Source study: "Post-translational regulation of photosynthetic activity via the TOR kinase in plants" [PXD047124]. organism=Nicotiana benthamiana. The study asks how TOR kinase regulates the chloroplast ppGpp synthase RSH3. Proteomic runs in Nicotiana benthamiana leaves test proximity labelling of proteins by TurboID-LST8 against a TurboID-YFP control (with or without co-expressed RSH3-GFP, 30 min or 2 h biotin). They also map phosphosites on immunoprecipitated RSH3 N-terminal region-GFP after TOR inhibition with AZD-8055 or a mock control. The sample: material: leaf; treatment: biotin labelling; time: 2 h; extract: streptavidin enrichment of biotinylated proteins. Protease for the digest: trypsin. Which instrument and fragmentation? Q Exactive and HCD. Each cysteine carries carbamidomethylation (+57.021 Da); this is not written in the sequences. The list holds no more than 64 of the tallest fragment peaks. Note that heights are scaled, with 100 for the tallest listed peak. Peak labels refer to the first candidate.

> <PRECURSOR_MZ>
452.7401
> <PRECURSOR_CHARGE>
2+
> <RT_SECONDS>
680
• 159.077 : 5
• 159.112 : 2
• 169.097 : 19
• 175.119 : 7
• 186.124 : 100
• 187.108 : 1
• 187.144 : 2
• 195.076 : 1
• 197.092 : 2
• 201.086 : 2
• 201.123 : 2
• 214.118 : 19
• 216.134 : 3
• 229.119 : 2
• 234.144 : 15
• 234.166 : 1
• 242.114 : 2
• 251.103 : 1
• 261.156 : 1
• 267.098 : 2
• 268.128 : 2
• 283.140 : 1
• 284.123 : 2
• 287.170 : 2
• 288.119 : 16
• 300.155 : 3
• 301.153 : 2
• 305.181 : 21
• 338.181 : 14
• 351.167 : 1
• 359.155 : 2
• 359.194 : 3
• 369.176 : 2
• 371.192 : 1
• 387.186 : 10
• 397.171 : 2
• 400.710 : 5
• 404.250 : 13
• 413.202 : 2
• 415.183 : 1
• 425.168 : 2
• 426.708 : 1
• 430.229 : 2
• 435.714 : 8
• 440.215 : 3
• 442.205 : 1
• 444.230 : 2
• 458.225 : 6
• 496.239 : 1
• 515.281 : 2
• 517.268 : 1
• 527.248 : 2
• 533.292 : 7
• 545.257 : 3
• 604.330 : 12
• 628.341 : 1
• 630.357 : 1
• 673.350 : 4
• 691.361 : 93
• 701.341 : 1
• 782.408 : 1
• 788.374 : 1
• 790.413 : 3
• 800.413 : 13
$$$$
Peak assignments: int. SA at 159.08, int. VS-CO at 159.11, int. VS-H2O at 169.10, a2 at 186.12, int. VS at 187.11, b2-NH3 at 197.09, int. AE at 201.09, int. EV-CO at 201.12, b2 at 214.12, y2-H2O at 216.13, int. EV at 229.12, y2 at 234.14, b3-H2O at 283.14, b3-NH3 at 284.12, y3-H2O at 287.17, int. SAE at 288.12, int. AEV at 300.16, b3 at 301.15, y3 at 305.18, int. AEVA at 371.19, int. VSAE at 387.19, y4 at 404.25, precursor-NH3(2+) at 444.23, y5-H2O at 515.28, y5 at 533.29, y6 at 604.33, y7-H2O at 673.35, y7 at 691.36
Suggested sequence: NVSAEVASK, 0.99
Matched intensity: 78% | Bond coverage: 6 of 8 | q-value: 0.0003